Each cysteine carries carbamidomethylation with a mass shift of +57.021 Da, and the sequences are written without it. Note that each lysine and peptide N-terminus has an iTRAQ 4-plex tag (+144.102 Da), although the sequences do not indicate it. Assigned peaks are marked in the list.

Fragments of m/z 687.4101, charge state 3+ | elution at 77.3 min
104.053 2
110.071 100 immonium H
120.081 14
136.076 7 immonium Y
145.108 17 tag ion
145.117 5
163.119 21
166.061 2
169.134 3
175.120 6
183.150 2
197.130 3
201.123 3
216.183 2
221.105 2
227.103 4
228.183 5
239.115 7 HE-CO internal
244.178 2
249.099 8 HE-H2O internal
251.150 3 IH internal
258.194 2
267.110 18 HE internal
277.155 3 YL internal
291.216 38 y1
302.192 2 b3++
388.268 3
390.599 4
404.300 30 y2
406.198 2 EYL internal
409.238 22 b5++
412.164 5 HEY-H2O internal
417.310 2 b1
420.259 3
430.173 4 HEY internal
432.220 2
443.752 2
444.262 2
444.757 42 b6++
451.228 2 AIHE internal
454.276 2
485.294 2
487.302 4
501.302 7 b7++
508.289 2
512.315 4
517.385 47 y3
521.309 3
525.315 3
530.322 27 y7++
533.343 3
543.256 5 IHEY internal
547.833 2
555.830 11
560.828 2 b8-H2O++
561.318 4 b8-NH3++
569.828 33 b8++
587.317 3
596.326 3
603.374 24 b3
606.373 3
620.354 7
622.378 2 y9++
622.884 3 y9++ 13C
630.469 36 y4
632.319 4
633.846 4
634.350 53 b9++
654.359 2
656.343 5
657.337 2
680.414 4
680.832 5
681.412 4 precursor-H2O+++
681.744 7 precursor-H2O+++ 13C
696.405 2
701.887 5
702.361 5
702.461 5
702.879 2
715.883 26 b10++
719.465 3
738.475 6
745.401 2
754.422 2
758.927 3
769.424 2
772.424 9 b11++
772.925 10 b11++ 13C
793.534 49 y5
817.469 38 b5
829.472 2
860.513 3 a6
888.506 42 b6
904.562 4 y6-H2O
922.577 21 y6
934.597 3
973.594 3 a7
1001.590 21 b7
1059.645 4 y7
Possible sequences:
#1 KADVDAIHEYLLLK, 99%
Molecular formula: C87[13C]9H158N21[15N]3O25
Error: +2.0 ppm

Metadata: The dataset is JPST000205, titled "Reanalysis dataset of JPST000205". The origin of the sample is Homo sapiens. Recorded for this sample: strain: HCT116; material: cells; health: colorectal cancer; itraq mix: metastatic clone (116, 117) vs non-metastatic parent clone (114, 115). For digestion, trypsin was used. Instrument of acquisition: LTQ Orbitrap Velos.